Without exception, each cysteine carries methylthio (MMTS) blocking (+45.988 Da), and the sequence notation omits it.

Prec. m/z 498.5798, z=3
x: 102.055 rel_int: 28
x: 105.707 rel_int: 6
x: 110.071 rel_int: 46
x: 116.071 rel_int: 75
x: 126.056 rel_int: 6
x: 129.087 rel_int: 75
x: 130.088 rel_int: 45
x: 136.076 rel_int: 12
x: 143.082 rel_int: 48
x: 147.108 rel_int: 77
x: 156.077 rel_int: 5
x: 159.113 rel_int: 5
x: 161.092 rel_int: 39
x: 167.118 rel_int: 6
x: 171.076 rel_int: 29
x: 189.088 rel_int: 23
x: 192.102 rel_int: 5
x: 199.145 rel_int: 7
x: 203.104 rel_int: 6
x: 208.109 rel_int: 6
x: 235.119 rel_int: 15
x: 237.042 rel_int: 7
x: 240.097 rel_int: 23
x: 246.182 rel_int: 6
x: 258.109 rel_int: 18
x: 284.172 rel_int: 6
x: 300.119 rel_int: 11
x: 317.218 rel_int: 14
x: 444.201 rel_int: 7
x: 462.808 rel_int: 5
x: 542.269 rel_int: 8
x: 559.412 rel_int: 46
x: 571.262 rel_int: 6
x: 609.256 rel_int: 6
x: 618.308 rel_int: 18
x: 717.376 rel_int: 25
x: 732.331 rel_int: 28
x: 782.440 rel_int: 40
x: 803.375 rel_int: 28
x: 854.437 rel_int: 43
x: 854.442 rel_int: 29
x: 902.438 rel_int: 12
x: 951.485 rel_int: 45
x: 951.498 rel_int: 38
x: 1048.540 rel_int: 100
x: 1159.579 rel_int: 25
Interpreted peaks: 246.18: y2+; 317.22: y3+; 159.11: y3++; 618.31: y6+; 717.38: y7+; 854.44: y8+; 951.49: y9+; 1048.54: y10+; 189.09: b2+; 130.09: y1-NH3+; 1159.58: y11-NH3+; 171.08: b2-H2O+; 300.12: b3-H2O+; 161.09: a2+; 235.12: internal PH; 240.10: internal EQ-H2O; 258.11: internal EQ; 102.06: immonium E; 110.07: immonium H
Interpretation: STEQPPHVEGDAVK - 99%
Modified residues: none | Calculated mass: 1492.7158 Da | Precursor error: +1.2 ppm | Share of listed intensity explained: 48% | Neutral mass: 1492.718 Da

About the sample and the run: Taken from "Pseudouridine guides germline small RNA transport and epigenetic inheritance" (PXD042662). This one is from Arabidopsis thaliana. Sample details: extract: anti-GFP immunoprecipitation. The proteins were cleaved with trypsin. MS used: Orbitrap Exploris 480.